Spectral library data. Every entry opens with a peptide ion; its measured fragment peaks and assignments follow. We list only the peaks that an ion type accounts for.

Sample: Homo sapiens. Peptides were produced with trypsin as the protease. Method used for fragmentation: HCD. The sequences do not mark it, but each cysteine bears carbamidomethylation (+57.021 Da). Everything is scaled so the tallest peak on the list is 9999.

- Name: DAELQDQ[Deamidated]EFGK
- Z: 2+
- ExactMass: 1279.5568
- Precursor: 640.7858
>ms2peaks
MZ 129.102 INT 1103 (y1-H2O)
MZ 147.113 INT 1809 (y1)
MZ 159.077 INT 7319 (a2)
MZ 187.071 INT 9999 (b2)
MZ 204.134 INT 2671 (y2)
MZ 242.150 INT 867 (LQ internal)
MZ 245.076 INT 810 (DQ[Deamidated] internal)
MZ 288.119 INT 863 (a3)
MZ 298.103 INT 1074 (b3-H2O)
MZ 316.114 INT 8432 (b3)
MZ 351.202 INT 3388 (y3)
MZ 462.235 INT 1217 (y4-H2O)
MZ 480.246 INT 1250 (y4)
MZ 591.278 INT 924 (y5-H2O)
MZ 609.288 INT 1855 (y5)
MZ 724.317 INT 5356 (y6)
MZ 834.361 INT 1588 (y7-H2O)
MZ 835.351 INT 4558 (y7-NH3)
MZ 852.371 INT 6191 (y7)
MZ 965.457 INT 6669 (y8)
MZ 1076.491 INT 807 (y9-H2O)
MZ 1094.506 INT 1750 (y9)
Match probability: 99%

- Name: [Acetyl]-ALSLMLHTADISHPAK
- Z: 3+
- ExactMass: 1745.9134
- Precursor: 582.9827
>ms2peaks
MZ 110.072 INT 380 (imm. H)
MZ 114.056 INT 419 (b1)
MZ 201.125 INT 862 (y2-NH3)
MZ 227.141 INT 2634 (b2)
MZ 286.178 INT 250 (a3)
MZ 296.163 INT 1506 (b3-H2O)
MZ 314.173 INT 1154 (b3)
MZ 315.206 INT 1330 (y3)
MZ 332.166 INT 363 (SLM internal)
MZ 409.248 INT 884 (b4-H2O)
MZ 427.257 INT 437 (b4)
MZ 507.605 INT 296 (y14+++)
MZ 529.778 INT 356 (y10-H2O++)
MZ 538.782 INT 1442 (y10++)
MZ 539.293 INT 1764 (y5)
MZ 545.300 INT 1996 (y15+++)
MZ 576.983 INT 590 (prec-H2O+++)
MZ 577.316 INT 854 (prec-H2O+++ isotope)
MZ 586.317 INT 466 (y11-H2O++)
MZ 595.325 INT 1092 (y11++)
MZ 651.843 INT 325 (y12-H2O++)
MZ 652.384 INT 489 (y6)
MZ 660.845 INT 3869 (y12++)
MZ 708.381 INT 439 (y13-H2O++)
MZ 717.387 INT 4270 (y13++)
MZ 751.897 INT 1109 (y14-H2O++)
MZ 752.403 INT 1137 (y14-H2O++ isotope)
MZ 760.903 INT 9999 (y14++)
MZ 767.409 INT 754 (y7)
MZ 808.438 INT 352 (b7)
MZ 817.446 INT 1819 (y15++)
MZ 838.450 INT 440 (y8)
MZ 939.497 INT 880 (y9)
MZ 1076.556 INT 449 (y10)
Match probability: 99%

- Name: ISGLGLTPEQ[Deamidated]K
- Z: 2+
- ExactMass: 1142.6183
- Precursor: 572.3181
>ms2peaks
MZ 129.103 INT 4458 (y1-H2O)
MZ 130.087 INT 1098 (y1-NH3)
MZ 147.113 INT 1882 (y1)
MZ 173.128 INT 3142 (a2)
MZ 183.113 INT 3984 (b2-H2O)
MZ 201.124 INT 6293 (b2)
MZ 240.135 INT 3642 (b3-H2O)
MZ 258.145 INT 3493 (b3)
MZ 343.234 INT 3103 (a4)
MZ 371.230 INT 1063 (b4)
MZ 502.250 INT 4401 (y4)
MZ 603.297 INT 4262 (y5)
MZ 716.377 INT 1047 (y6)
MZ 773.404 INT 9999 (y7)
MZ 943.510 INT 5136 (y9)
MZ 1030.540 INT 2531 (y10)
Match probability: 99%